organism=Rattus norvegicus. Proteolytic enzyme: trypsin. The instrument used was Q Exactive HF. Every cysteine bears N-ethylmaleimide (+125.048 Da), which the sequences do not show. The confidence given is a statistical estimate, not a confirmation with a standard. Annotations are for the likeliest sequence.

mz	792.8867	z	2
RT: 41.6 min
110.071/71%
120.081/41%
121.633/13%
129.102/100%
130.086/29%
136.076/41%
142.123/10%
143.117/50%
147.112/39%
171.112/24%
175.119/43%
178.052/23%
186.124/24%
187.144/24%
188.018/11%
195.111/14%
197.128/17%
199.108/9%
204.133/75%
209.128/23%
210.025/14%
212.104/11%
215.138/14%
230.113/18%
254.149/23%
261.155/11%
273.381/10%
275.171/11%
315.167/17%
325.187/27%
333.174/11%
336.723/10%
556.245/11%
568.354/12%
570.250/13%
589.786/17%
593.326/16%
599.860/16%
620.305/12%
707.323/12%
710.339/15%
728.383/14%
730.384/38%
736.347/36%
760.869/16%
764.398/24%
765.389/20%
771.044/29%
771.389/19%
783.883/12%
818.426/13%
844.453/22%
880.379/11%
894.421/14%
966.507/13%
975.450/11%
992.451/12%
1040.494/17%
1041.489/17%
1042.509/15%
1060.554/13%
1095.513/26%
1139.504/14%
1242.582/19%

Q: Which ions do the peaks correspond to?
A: 147.11 y1 +K, 204.13 y2 +G, 333.17 y3 +E, 593.33 y5 +FL, 730.38 y6 +H, 1095.51 y8 +CH, 1242.58 y9 +F, 736.35 y11 2+ +TQ, 215.14 b2 +IT, 992.45 b7, 1139.50 b8 +F, 570.25 b8 2+, 129.10 y1-H2O, 130.09 y1-NH3, 186.12 y2-H2O, 315.17 y3-H2O, 197.13 b2-H2O, 325.19 b3-H2O, 187.14 a2, 783.88 parent-H2O 2+, 110.07 immonium H, 120.08 immonium F

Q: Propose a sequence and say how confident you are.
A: ITQFCHHFLEGK [0.99]

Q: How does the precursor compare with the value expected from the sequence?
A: Since the calculated m/z is 792.8850, the error works out to +2.1 ppm.

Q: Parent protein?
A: Protein disulfide-isomerase (P4hb, P04785), residues 341 to 352.